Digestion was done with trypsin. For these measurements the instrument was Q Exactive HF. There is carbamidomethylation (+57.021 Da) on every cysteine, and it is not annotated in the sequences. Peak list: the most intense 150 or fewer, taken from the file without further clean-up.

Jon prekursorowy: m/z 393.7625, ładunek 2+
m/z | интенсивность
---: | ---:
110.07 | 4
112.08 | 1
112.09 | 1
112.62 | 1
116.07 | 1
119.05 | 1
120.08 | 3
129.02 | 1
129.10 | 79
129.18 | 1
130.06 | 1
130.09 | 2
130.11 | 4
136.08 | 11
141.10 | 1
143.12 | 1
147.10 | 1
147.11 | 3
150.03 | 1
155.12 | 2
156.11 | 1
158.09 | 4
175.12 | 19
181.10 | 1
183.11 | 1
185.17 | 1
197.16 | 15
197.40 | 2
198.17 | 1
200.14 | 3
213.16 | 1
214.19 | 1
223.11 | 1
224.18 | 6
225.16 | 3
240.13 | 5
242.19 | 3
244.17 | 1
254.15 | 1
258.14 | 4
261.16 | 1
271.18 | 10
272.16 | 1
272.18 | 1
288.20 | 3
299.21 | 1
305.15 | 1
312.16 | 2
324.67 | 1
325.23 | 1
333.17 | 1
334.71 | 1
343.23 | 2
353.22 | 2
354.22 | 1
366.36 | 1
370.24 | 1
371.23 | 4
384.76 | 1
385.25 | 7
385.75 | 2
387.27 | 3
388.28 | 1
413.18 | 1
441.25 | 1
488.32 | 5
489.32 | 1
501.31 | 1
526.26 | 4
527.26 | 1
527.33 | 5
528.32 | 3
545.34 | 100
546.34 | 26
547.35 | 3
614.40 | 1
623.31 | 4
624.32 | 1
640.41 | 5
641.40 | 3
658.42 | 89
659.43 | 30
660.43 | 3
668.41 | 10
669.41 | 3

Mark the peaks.
- y1, 175.12
- y2, 288.20
- y3, 387.27
- y4, 488.32
- y5, 545.34
- y6, 658.42
- b2, 242.19
- b3, 299.21
- y1-NH3, 158.09
- y2-NH3, 271.18
- y3-NH3, 370.24
- y5-H2O, 527.33
- y5-NH3, 528.32
- y6-H2O, 640.41
- b2-H2O, 224.18
- b2-NH3, 225.16
- a2, 214.19
- precursor-H2O^2+, 384.76
- precursor-NH3^2+, 385.25
- internal-VI-CO, 185.17
- internal-VI, 213.16
- internal-GTV-H2O, 240.13
- internal-LGT-H2O, 254.15
- internal-GTV, 258.14
- internal-LGT, 272.16
- internal-LGTV, 371.23
- imm. R-NH3, 112.09
- y2-NH3 M+1, 272.18
- precursor-NH3^2+ M+1, 385.75
- y3 M+1, 388.28
- y4 M+1, 489.32
- y5 M+1, 546.34
- y5 M+2, 547.35
- y6 M+1, 659.43
- y6 M+2, 660.43

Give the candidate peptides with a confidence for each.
{"KLGTVIR": 0.99}

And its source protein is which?
Pancreatic alpha-amylase (AMY2A, P04746), residues 276 to 282 (not unique: other genes encoding it, 2).

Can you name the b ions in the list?
b2 and b3.

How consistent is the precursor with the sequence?
Calculation gives m/z 393.7634, hence an error of -2.4 ppm.